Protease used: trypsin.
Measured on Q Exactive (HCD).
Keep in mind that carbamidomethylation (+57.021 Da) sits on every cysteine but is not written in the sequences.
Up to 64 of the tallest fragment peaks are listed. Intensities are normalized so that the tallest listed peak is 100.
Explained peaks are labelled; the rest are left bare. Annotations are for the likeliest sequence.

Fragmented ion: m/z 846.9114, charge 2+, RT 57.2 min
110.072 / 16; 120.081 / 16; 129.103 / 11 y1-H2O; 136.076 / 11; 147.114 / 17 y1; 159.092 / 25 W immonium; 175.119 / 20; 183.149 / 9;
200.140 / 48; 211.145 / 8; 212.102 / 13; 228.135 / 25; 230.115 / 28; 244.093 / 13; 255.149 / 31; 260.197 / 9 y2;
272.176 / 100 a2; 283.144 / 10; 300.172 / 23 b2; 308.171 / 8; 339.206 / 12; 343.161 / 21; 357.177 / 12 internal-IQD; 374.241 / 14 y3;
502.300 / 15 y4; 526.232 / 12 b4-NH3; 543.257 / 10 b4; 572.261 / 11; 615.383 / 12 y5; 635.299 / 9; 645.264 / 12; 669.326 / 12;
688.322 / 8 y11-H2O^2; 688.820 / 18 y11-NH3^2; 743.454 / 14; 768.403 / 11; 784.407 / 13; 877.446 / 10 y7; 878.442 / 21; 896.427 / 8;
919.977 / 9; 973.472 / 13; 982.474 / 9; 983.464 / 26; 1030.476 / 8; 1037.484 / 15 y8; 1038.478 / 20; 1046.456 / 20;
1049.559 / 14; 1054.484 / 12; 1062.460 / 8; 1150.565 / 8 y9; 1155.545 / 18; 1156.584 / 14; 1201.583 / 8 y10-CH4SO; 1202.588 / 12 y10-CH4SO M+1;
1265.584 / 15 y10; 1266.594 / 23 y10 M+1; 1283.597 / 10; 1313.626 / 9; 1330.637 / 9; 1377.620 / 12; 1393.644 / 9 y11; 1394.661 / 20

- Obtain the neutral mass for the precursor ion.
  1691.808 Da, i.e. (m/z − 1.00728) × 2.

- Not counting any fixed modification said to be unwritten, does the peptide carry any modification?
  Reportable modification: yes; oxidation on M7.

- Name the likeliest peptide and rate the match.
    WIQDLCM(+15.99)DLQNLK, 99%

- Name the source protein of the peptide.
  Adenylosuccinate lyase (ADSL, P30566), residues 175 to 187.

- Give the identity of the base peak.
  What appears at m/z 272.176 is a2, namely the first 2 residues (WI), charge 1+, minus CO.

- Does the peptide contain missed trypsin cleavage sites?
  No, none.